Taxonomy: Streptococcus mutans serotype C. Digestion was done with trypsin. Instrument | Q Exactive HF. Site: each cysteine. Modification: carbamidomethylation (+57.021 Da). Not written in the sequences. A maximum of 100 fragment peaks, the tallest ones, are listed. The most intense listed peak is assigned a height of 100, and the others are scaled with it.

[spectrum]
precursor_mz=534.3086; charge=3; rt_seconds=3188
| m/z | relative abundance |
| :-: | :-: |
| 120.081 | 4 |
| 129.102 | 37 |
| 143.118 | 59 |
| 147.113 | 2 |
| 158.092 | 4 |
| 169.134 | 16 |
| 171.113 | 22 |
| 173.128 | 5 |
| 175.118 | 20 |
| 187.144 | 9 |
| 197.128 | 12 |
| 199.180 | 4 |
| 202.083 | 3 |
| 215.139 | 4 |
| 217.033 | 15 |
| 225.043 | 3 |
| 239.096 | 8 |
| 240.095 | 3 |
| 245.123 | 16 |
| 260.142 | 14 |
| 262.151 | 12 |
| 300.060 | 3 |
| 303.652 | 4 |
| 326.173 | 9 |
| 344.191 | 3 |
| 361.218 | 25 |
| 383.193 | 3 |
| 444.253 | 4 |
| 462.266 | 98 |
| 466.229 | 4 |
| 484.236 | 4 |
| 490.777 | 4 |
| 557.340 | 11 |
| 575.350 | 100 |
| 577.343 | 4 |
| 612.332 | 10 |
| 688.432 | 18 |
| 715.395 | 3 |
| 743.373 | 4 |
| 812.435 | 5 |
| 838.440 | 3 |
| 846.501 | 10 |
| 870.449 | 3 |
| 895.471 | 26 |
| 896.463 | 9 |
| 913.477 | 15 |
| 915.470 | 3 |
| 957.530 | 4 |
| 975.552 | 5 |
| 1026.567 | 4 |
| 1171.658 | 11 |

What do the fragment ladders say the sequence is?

The precursor m/z of 534.3086 at charge 3+ translates to a neutral mass of 1599.904 Da.

y fragments, read from the C-terminus, starting with one water and one proton (19.018):
y1 175.118: +156.100 = R
y2 262.151: +87.033 = S
y3 361.218: +99.067 = V
y4 462.266: +101.048 = T
y5 575.350: +113.084 = L/I
y6 688.432: +113.082 = L/I
y8 846.501: +158.069 = a gap that fits A + S, or G + T (order open)
y9 975.552: +129.051 = E
y11 1171.658: +196.106 = a gap that fits P + V (order open)
From the final y ion to the whole peptide (MH+): 429.25 = a gap, left open

The b series is read from the N-terminus and starts from a proton (1.007):
b2 171.113: +170.106 = a gap that fits A + V, or G + L/I (order open)
b ion 812.435: +641.322 = a gap, left open
b ion 913.477: +101.042 = T
b ion 1026.567: +113.090 = L/I

Given the precursor mass, the b ion at 171.113 and the y ion at 1171.658 break bonds that are 259.15 apart: a gap that fits K + M (order open)
Given the precursor mass, the b ion at 812.435 and the y ion at 846.501 break bonds that are 57.02 apart: G

So far the sequence reads <170.106><259.15><196.106>EGTLLTVSR, with masses in place of the unread parts. Read L as L or I.

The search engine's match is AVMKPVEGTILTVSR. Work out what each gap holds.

170.106 Da is AV, whose residues add up to 170.106.
259.15 Da is MK, whose residues add up to 259.135.
196.106 Da is PV, whose residues add up to 196.121.
Total: 1599.902 Da calculated, 1599.904 Da from the precursor.

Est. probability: 0.99
Peak annotations: [(575.35, "y5"), (462.27, "y4"), (143.12, "a2"), (895.47, "b9-18"), (361.22, "y3"), (171.11, "b2"), (175.12, "y1"), (688.43, "y6"), (169.13, "int. PV-28"), (245.12, "y2-17"), (913.48, "b9"), (260.14, "int. MK"), (197.13, "int. PV"), (262.15, "y2"), (557.34, "y5-18"), (1171.66, "y11"), (846.50, "y8"), (612.33, "b12-17^2+"), (187.14, "int. TI-28"), (896.46, "b9-17"), (326.17, "int. PVE"), (975.55, "y9"), (812.44, "b8"), (484.24, "int. PVEGT"), (444.25, "y4-18"), (158.09, "y1-17"), (957.53, "y9-18"), (215.14, "int. TI"), (1026.57, "b10"), (344.19, "y3-17"), (383.19, "int. PVEG")]